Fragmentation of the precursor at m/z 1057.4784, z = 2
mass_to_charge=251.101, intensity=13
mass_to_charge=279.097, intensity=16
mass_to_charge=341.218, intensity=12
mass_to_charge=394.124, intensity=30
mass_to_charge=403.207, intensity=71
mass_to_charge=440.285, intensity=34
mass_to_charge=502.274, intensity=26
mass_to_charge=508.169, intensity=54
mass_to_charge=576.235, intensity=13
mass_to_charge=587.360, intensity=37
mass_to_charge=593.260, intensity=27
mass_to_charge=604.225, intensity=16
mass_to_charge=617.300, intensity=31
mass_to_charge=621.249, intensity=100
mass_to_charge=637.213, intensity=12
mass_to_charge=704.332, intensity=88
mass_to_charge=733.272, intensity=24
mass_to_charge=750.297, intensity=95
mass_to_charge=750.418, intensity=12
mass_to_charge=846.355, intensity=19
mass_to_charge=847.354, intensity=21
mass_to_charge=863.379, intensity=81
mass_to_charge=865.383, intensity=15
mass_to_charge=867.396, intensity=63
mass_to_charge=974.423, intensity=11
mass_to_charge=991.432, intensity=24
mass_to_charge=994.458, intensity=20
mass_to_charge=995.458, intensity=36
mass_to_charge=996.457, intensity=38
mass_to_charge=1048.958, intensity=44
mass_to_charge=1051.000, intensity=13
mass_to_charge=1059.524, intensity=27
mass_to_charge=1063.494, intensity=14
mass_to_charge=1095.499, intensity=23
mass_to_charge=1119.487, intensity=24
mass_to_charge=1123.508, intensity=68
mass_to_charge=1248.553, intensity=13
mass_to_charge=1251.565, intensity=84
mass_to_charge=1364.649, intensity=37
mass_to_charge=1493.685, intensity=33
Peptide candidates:
1. DYDNIEIQQQYSDVNNR	99%
Calculated mass: 2112.9348 Da
Precursor mass error: +3.5 ppm
Intensity explained: 83%
Cleavages seen: 13 of 16
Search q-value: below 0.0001
Source protein: Spectrin beta chain, non-erythrocytic 1 (SPTBN1, Q01082)
Position in protein: 8-24
Observed mass: 2112.942 Da
Termini: one end was not made by the enzyme
Marked peaks:
mass_to_charge=251.101, intensity=13, ann=a2
mass_to_charge=279.097, intensity=16, ann=b2
mass_to_charge=341.218, intensity=12, ann=?
mass_to_charge=394.124, intensity=30, ann=b3
mass_to_charge=403.207, intensity=71, ann=y3
mass_to_charge=440.285, intensity=34, ann=?
mass_to_charge=502.274, intensity=26, ann=y4
mass_to_charge=508.169, intensity=54, ann=b4
mass_to_charge=576.235, intensity=13, ann=?
mass_to_charge=587.360, intensity=37, ann=?
mass_to_charge=593.260, intensity=27, ann=a5
mass_to_charge=604.225, intensity=16, ann=b5-NH3
mass_to_charge=617.300, intensity=31, ann=y5
mass_to_charge=621.249, intensity=100, ann=b5
mass_to_charge=637.213, intensity=12, ann=?
mass_to_charge=704.332, intensity=88, ann=y6
mass_to_charge=733.272, intensity=24, ann=b6-NH3
mass_to_charge=750.297, intensity=95, ann=b6
mass_to_charge=750.418, intensity=12, ann=?
mass_to_charge=846.355, intensity=19, ann=b7-NH3
mass_to_charge=847.354, intensity=21, ann=b7-NH3 isotope
mass_to_charge=863.379, intensity=81, ann=b7
mass_to_charge=865.383, intensity=15, ann=?
mass_to_charge=867.396, intensity=63, ann=y7
mass_to_charge=974.423, intensity=11, ann=b8-NH3
mass_to_charge=991.432, intensity=24, ann=b8
mass_to_charge=994.458, intensity=20, ann=?
mass_to_charge=995.458, intensity=36, ann=y8
mass_to_charge=996.457, intensity=38, ann=y8 isotope
mass_to_charge=1048.958, intensity=44, ann=precursor-NH3++
mass_to_charge=1051.000, intensity=13, ann=?
mass_to_charge=1059.524, intensity=27, ann=?
mass_to_charge=1063.494, intensity=14, ann=?
mass_to_charge=1095.499, intensity=23, ann=?
mass_to_charge=1119.487, intensity=24, ann=b9
mass_to_charge=1123.508, intensity=68, ann=y9
mass_to_charge=1248.553, intensity=13, ann=?
mass_to_charge=1251.565, intensity=84, ann=y10
mass_to_charge=1364.649, intensity=37, ann=y11
mass_to_charge=1493.685, intensity=33, ann=y12

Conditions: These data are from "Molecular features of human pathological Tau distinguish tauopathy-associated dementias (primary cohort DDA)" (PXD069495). The sample under study is from Homo sapiens. The sample: material: cerebral cortex; clinical group: chronic traumatic encephalopathy; extract: sarkosyl-insoluble fraction. Protein digestion was performed with trypsin. Mass spectrometer: timsTOF Pro.